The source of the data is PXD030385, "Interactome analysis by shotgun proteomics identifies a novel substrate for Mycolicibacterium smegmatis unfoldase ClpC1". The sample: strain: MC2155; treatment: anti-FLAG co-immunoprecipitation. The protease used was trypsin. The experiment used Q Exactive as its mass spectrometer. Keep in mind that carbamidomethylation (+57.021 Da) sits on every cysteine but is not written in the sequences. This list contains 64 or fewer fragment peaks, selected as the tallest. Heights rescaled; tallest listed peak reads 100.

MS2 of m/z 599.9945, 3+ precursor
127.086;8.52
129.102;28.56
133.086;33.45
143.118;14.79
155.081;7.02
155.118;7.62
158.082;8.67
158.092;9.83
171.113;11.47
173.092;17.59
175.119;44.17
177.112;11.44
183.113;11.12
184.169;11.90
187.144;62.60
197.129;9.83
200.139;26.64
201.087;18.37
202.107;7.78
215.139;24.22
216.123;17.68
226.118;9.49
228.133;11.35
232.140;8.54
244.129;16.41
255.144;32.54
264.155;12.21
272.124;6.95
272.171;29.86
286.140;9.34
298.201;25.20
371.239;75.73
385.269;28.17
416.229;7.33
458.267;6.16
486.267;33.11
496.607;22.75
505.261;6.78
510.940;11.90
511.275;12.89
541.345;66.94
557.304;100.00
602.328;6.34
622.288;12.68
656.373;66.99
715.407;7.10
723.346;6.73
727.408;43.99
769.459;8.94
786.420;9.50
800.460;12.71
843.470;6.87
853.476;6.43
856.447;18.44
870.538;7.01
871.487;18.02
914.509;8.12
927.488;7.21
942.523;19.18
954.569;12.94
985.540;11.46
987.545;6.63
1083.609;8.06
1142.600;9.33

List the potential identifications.
TIDKVVGSAAEAVADVPR
Confidence in the match: 99%

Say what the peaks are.
AV-CO internal 143.118; y1-NH3 158.092; AV internal 171.113; AE-CO internal 173.092; y1 175.119; a2 187.144; b2-H2O 197.129; AE internal 201.087; b2 215.139; DK internal 244.129; y2-NH3 255.144; AAE internal 272.124; y2 272.171; VAD internal 286.140; y3 371.239; y4 486.267; y5 557.304; y6 656.373; y7 727.408; b9-H2O 853.476; y8 856.447; b9 871.487; y9 927.488; b10 942.523; b12 1142.600

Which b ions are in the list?
b2, b9, b10 and b12.

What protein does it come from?
3-oxoacid CoA-transferase, A subunit (scoA, I7F9T4), residues 2 to 19.

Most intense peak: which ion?
m/z 557.304 = y5; the last 5 residues (ADVPR), charge 1+.